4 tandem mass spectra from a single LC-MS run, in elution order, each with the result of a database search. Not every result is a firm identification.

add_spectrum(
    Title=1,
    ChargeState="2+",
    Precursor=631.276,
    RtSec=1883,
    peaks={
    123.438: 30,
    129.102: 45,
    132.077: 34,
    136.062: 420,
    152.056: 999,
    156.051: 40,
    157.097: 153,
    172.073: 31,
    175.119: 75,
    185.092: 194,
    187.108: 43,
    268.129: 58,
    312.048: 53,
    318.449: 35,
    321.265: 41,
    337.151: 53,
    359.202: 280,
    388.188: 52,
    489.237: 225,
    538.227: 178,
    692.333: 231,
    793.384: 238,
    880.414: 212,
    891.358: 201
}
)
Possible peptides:
  VSPSTSYT[Phospho]PSR - 65%
  VSPSTS[Phospho]YTPSR - 30%
Same sequence; the site is what is uncertain.
Taxon: Homo sapiens
Peak identities (top candidate): 157.097 int(SP-CO), 175.119 y1, 185.092 int(SP), 187.108 b2, 359.202 y3, 489.237 y9-H3PO4^2, 538.227 y9^2, 692.333 y6-H3PO4, 793.384 y7-H3PO4, 880.414 y8-H3PO4, 891.358 y7

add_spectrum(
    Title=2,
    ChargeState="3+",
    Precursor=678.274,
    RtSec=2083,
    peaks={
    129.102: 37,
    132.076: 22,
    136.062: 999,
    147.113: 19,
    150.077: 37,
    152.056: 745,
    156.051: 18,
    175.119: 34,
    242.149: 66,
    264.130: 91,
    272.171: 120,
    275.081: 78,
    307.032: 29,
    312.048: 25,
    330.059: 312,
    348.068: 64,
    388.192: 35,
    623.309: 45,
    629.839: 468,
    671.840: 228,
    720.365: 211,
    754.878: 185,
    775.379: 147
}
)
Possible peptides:
  NC[Carbamidomethyl]SASTSQAS[Phospho]PSPC[Carbamidomethyl]ITER - 30%
  NC[Carbamidomethyl]SASTSQASPS[Phospho]PC[Carbamidomethyl]ITER - 20%
Same sequence; the site is what is uncertain.
Peak identities (top candidate): 175.119 y1, 275.081 b2, 388.192 y6^2, 775.379 y6

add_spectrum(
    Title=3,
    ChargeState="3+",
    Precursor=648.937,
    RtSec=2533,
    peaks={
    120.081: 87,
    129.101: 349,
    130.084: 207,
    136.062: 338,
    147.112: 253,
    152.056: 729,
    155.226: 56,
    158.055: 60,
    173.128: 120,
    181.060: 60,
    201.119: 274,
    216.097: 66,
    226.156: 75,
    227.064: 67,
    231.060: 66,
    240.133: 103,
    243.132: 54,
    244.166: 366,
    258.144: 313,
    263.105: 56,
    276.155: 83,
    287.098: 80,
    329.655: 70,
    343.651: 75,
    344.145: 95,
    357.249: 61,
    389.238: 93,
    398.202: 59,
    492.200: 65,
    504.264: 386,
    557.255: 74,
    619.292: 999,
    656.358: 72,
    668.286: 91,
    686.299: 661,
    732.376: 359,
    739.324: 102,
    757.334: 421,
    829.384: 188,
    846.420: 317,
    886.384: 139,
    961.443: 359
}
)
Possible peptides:
  KETES[Phospho]EAEDNLDDLEK - 55%
  KET[Phospho]ESEAEDNLDDLEK - 40%
Same sequence; the site is what is uncertain.
Taxon: Homo sapiens
Peak identities (top candidate): 129.101 y1-H2O, 130.084 y1-NH3, 147.112 y1, 231.060 int(DD), 240.133 b2-H2O, 243.132 int(LE), 258.144 b2, 276.155 y2, 343.651 b6-H3PO4^2, 344.145 int(LDD), 389.238 y3, 504.264 y4, 557.255 b5-H3PO4, 619.292 y5, 686.299 b6-H3PO4, 732.376 y6, 757.334 b7-H3PO4, 829.384 y7-NH3, 846.420 y7, 886.384 b8-H3PO4, 961.443 y8

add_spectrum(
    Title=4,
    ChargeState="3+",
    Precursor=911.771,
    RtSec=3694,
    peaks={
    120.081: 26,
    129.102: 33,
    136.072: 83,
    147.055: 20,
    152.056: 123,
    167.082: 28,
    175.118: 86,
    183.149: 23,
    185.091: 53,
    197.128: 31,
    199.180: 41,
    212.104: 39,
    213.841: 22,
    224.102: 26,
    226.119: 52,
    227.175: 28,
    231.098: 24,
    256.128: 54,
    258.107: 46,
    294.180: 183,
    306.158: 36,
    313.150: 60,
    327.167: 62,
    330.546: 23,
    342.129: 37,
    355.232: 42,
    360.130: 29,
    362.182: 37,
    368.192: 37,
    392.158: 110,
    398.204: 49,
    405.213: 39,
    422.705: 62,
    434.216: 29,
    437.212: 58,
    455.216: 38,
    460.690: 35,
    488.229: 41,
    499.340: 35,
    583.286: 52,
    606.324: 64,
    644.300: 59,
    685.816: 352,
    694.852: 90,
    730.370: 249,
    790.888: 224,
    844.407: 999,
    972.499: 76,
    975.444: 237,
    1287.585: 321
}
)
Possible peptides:
  LLQETELVEPLT[Phospho]PSGAMPNQAQMR - 90%
Taxon: Homo sapiens
Peak identities: 167.082 int(PS-H2O), 175.118 y1, 185.091 int(PS), 199.180 a2, 212.104 int(PN), 227.175 b2, 231.098 int(ET), 258.107 int(QE), 306.158 y2, 313.150 int(PSGA), 355.232 b3, 392.158 int(PLT[Phospho]), 422.705 y7^2, 434.216 y3, 488.229 y8^2, 644.300 y12^2, 685.816 y13-H3PO4^2, 790.888 y15-H3PO4^2, 844.407 y7, 975.444 y8, 1287.585 y12

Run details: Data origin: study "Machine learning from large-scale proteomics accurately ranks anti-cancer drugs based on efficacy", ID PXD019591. This sample is of Homo sapiens origin. Proteins were subjected to digestion with trypsin. The experiment used Q Exactive Plus as its mass spectrometer.